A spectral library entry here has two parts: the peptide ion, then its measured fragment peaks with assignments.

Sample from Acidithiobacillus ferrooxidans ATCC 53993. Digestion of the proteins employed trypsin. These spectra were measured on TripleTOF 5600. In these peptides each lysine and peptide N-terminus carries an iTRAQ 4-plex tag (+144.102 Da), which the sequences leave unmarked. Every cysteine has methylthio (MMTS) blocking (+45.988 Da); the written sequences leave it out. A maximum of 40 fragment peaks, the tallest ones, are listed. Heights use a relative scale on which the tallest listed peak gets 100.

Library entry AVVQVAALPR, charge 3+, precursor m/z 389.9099
101.07 7
110.07 7
140.08 6
143.10 5
145.11 21 whole tag
158.09 8 y1-NH3
171.12 7
175.12 15 y1
188.15 23 a1
212.13 7
216.15 51 b1
218.16 8
225.10 5
230.16 6
246.16 10
255.15 54 y2-NH3
260.14 7
272.17 30 y2
287.22 22 a2
288.22 9
289.20 10
291.22 27
302.17 6
315.21 100 b2
368.23 7 y3-NH3
373.22 7
377.20 6
385.25 9 y3
386.28 21
388.27 29
404.31 6
414.28 70 b3
431.31 26
456.29 52 y4
458.30 5
489.32 6
527.33 51 y5
542.34 43 b4
620.29 10
626.40 14 y6
Confidence: very strong

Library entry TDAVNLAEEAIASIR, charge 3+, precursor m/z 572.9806
110.07 7
120.08 7
145.11 7 whole tag
173.11 9
175.12 16 y1
201.10 10
254.15 8
259.09 7
271.17 6 y2-NH3
288.20 9 y2
291.21 7
330.13 10
361.18 32 b2
375.23 9 y3
399.23 10
401.19 6
404.24 13
432.22 50 b3
434.29 7
446.27 25 y4
462.28 8
503.29 12 a4
514.24 6
529.29 7
531.29 57 b4
559.36 23 y5
617.34 8
630.39 26 y6
643.33 7
645.33 100 b5
678.31 6
730.43 8 a6
741.41 12
749.36 7
758.42 22 b6
759.43 29 y7
829.46 13 b7
870.47 10 y8-H2O
888.48 31 y8
959.51 14 y9
Confidence: very strong

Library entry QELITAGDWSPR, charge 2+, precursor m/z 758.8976
145.11 15 whole tag
175.12 5 y1
245.18 9 a1
255.15 17 y2-NH3
272.17 11 y2
273.17 27 b1
342.18 8 y3-NH3
359.20 8 y3
374.21 10 a2
402.21 47 b2
487.30 14 a3
515.29 55 b3
527.26 6 y4-H2O
528.29 9
545.28 91 y4
628.38 27 b4
685.42 5
711.41 8 b5-H2O
717.32 11 y6
729.43 8 b5
788.37 21 y7
845.40 6
871.41 5 y8-H2O
889.42 56 y8
955.49 8 b8-NH3
972.51 18 b8
989.57 9
1002.50 45 y9
1088.62 7
1115.58 38 y10
1226.61 11 y11-H2O
1235.70 13
1244.63 43 y11
1336.69 6
1354.67 10
1355.67 26
1372.69 100
1374.70 5
1499.76 14
1516.79 77 prec
Confidence: very strong